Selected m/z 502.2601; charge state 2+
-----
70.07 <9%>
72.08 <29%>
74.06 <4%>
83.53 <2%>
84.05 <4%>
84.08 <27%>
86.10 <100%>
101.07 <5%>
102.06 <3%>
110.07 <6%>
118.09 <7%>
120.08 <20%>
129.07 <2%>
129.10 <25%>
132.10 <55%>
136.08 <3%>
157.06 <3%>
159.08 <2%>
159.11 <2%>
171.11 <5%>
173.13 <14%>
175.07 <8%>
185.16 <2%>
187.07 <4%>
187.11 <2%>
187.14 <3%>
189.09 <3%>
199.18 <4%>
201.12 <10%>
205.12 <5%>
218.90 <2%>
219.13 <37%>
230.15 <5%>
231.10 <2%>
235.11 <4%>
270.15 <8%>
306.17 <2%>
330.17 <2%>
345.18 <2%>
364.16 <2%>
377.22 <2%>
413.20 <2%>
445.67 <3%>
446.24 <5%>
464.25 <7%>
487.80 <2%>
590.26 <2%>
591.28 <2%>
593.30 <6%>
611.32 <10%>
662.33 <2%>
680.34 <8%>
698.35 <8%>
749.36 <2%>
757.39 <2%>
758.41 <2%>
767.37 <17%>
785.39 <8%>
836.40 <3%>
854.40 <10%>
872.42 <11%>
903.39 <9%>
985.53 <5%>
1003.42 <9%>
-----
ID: KTFSFSSSL
Chance of being right: 99%
Modifications: none; Precursor error: +3.4 ppm; Intensity explained: 65%; Residues the ladder does not order: K1-T2
Peaks accounted for: 86.10 [imm L/I], 132.10 [y1], 219.13 [y2], 84.08 [imm K-NH3], 120.08 [imm F], 767.37 [b7-H2O], 872.42 [b8], 854.40 [b8-H2O], 611.32 [b5], 201.12 [y2-H2O], 785.39 [b7], 698.35 [b6], 175.07 [internal SS], 680.34 [b6-H2O], 464.25 [b4], 593.30 [b5-H2O], 446.24 [b4-H2O], 230.15 [b2], 235.11 [internal FS], 74.06 [imm T], 157.06 [internal SS-H2O], 306.17 [y3], 757.39 [a7], 377.22 [b3]

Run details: Sample species: Homo sapiens. Sample conditions: extract: MHC class I immunoprecipitated peptides. The peptides went into the measurement without being digested by a protease. The instrument was orbitrap.